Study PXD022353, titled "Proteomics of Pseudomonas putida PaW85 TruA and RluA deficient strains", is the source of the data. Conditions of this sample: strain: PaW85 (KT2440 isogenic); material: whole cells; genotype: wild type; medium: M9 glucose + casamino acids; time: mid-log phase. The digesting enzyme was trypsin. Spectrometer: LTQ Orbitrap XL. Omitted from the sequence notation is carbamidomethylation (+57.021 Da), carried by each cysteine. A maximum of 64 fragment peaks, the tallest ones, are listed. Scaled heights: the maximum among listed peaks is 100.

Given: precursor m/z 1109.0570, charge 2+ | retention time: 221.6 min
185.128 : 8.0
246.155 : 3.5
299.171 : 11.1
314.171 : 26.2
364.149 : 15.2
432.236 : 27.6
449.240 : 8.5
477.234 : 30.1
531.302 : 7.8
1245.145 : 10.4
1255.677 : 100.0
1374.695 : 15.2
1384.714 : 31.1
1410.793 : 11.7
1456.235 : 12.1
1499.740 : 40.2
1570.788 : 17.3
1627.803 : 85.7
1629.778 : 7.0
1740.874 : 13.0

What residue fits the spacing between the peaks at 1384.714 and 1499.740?
Gap 115.026: aspartate (D), residue mass 115.027.

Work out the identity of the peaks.
185.128 [b2]; 246.155 [y2]; 299.171 [int NAL]; 314.171 [b3]; 364.149 [int AEY]; 432.236 [y3]; 449.240 [a4]; 477.234 [b4]; 531.302 [y4]; 1255.677 [y11]; 1384.714 [y12]; 1499.740 [y13]; 1570.788 [y14]; 1627.803 [y15]; 1740.874 [y16]

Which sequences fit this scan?
IAEYLGADEPSLENALVWAR, 0.99

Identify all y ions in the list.
y2, y3, y4, y11, y12, y13, y14, y15 and y16.